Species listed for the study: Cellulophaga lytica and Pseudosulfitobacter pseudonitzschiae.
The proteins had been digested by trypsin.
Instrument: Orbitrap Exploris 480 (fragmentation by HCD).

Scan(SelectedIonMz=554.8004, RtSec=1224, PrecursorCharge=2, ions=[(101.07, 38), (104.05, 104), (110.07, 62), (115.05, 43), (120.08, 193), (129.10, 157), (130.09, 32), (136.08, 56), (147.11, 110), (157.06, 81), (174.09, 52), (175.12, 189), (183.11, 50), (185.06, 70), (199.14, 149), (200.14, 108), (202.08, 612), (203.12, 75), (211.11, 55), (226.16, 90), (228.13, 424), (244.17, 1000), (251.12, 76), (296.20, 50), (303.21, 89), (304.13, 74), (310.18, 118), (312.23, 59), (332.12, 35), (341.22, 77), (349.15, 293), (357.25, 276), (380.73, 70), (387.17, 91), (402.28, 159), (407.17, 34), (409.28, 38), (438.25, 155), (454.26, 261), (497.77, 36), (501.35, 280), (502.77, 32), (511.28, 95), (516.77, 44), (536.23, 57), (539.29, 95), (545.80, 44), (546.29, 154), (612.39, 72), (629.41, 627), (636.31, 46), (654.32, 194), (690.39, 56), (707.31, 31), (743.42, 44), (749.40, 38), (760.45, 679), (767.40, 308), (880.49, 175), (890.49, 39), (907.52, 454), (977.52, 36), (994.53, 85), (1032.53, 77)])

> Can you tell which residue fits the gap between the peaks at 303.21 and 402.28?
It works out to 99.07, which fits valine (V) (residue mass 99.07).

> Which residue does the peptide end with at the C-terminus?
Arginine (R)

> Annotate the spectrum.
y1 at 175.12; y2 at 303.21; y3 at 402.28; y4 at 501.35; y5 at 629.41; y6 at 760.45; y6++ at 380.73; y7 at 907.52; y7++ at 454.26; y8++ at 511.28; b2 at 202.08; b3 at 349.15; b6 at 707.31; y5-NH3 at 612.39; y6-NH3 at 743.42; y7-NH3 at 890.49; y8-NH3++ at 502.77; b2-NH3 at 185.06; b3-NH3 at 332.12; a2 at 174.09; prec-H2O++ at 545.80; prec-NH3++ at 546.29; VV internal at 199.14; QV-CO internal at 200.14; QV internal at 228.13; FMQ internal at 407.17; imm Q at 101.07; imm M at 104.05; imm F at 120.08

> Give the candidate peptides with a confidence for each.
#1 SNFMQVVKR (prob. 99%)

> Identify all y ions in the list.
y1, y2, y3, y4, y5, y6, y7 and y8.